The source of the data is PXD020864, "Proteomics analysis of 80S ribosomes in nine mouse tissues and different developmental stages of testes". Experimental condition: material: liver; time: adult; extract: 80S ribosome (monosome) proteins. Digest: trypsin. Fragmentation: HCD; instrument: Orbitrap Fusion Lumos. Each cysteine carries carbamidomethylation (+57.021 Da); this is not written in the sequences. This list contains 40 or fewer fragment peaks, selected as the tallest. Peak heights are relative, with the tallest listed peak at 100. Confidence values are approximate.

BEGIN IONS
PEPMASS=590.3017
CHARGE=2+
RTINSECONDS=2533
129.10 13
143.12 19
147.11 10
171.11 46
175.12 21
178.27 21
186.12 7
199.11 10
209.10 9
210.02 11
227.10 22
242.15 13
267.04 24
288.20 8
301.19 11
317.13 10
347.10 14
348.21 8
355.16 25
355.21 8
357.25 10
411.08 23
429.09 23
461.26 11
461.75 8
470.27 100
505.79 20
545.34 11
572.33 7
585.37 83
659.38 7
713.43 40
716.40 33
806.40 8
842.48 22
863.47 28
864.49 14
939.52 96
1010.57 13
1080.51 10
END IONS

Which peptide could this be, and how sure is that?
{"VGCFGNGTVLR": "near certain, 99%"}

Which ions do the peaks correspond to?
- 716.40: y7
- 863.47: y8
- 175.12: y1
- 129.10: a2
- 545.34: y5
- 1080.51: y10
- 317.13: b3
- 288.20: y2
- 659.38: y6

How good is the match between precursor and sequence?
From the calculated m/z, 590.3006, an error of +1.9 ppm follows.

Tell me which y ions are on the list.
y1, y2, y5, y6, y7, y8 and y10.